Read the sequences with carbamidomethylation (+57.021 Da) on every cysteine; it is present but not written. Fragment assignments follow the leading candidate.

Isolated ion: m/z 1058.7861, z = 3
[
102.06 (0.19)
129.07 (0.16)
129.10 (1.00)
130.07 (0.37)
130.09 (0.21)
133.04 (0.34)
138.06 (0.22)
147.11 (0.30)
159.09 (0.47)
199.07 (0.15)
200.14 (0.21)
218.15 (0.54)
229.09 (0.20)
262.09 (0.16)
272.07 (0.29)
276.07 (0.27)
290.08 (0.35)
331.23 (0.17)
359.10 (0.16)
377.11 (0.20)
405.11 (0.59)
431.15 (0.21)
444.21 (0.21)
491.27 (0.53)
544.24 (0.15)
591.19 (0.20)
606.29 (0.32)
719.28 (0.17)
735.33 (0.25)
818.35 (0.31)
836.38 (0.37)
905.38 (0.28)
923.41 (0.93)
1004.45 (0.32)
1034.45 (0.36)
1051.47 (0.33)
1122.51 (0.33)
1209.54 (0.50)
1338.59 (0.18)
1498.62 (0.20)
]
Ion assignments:
  147.11 y1 +K
  218.15 y2 +A
  331.23 y3 +I
  491.27 y4 +C
  606.29 y5 +D
  735.33 y6 +E
  836.38 y7 +T
  923.41 y8 +S
  1051.47 y9 +Q
  1122.51 y10 +A
  1209.54 y11 +S
  1338.59 y12 +E
  1498.62 y13 +C
  818.35 b6
  905.38 b7 +S
  1004.45 b8 +V
  129.10 y1-H2O
  130.09 y1-NH3
  200.14 y2-H2O
  1034.45 y9-NH3
  262.09 internal-EC-CO
  272.07 internal-EC-H2O
  276.07 internal-CD
  290.08 internal-EC
  359.10 internal-CES-H2O
  377.11 internal-CES
  405.11 internal-CDE
  591.19 internal-CDEW
  102.06 immonium E
  133.04 immonium C(cam)
  159.09 immonium W
Top candidate: VKCDEWSVNSGGN[Deamidated]IECESAQSTEDCIAK
Confidence: 50%
Close rivals: VKCDEWSVN[Deamidated]SGGNIECESAQSTEDCIAK, probability 35%; VKCDEWSVNSGGNIECESAQSTEDCIAK via the M+1 peak, probability 10%
Measured neutral mass: 3173.336 Da

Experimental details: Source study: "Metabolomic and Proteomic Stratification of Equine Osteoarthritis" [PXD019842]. Sample species: Equus caballus. The proteins were cleaved with trypsin. MS instrument: Q Exactive.